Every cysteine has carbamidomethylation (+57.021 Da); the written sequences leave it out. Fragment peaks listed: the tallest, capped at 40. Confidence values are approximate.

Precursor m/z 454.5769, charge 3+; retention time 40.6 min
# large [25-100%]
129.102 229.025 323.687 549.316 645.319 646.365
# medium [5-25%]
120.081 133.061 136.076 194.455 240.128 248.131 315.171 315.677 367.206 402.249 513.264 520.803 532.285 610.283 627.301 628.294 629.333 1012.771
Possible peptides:
- KEATTNAPFRLN | high
Formula: C59H96N18O19
Calculated mass: 1360.7099 Da
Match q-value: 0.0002
Species: Homo sapiens
Residues the ladder does not order: K1-N6, R10-L11
Labelled peaks: [(646.365, "y5"), (549.316, "y4"), (323.687, "y5++"), (645.319, "b6"), (629.333, "y5-NH3"), (532.285, "y4-NH3"), (120.081, "F immonium"), (513.264, "b5-H2O"), (133.061, "y1"), (628.294, "b6-NH3"), (315.171, "y5-NH3++"), (627.301, "b6-H2O"), (402.249, "y3")]

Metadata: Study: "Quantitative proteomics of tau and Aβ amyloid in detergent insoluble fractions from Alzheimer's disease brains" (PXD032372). The sample was sourced from Homo sapiens. Sample conditions: material: frontal cortex; clinical group: Alzheimer's disease. The digestion used Lys-N. The spectra come from Orbitrap Eclipse, and fragmentation was by HCD.